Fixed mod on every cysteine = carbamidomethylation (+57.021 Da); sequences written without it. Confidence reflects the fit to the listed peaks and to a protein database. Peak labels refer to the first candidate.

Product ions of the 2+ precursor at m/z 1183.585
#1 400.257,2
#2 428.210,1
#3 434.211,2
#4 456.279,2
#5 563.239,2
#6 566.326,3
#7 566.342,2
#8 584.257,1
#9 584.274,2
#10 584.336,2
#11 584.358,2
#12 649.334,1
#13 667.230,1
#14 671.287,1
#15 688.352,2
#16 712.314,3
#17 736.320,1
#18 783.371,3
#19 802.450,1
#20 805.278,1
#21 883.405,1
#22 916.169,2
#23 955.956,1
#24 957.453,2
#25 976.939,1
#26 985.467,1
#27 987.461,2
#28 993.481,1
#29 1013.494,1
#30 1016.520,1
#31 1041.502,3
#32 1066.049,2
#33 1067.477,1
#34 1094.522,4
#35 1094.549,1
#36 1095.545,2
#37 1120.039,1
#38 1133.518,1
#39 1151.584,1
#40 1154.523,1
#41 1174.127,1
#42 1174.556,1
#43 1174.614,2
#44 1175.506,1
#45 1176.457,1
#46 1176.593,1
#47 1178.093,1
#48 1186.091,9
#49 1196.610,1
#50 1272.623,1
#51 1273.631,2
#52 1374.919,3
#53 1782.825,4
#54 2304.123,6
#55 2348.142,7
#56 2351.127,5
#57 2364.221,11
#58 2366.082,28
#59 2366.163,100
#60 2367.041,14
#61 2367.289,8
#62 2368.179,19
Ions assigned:
mz,ion
456.279,b5
566.326,b6-H2O
584.336,b6
712.314,y6
883.405,y17-NH3^2
955.956,y18^2
1094.549,y10
1095.545,y10 iso1
1151.584,prec-CH4SO^2
1174.556,prec-H2O^2
1176.593,y11-NH3
1272.623,b13
1782.825,y17
2366.163,prec
Proposed sequence: SVVLGQPNSM[Oxidation]GSVPTLAESYDAK (60%)

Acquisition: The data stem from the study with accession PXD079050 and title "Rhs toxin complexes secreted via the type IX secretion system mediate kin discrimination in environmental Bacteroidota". The origin of the sample is Chryseobacterium nematophagum. Overnight culture supernatants were filtered and proteins precipitated with TCA, then digested with trypsin by FASP. Peptides were run by nanoLC on a C18 Aurora column coupled to a timsTOF HT in DDA-PASEF mode. Conditions of this sample: material: culture supernatant (secreted proteins); time: overnight culture; extract: TCA precipitation. Peptides were generated by digestion with trypsin. Instrument = timsTOF HT.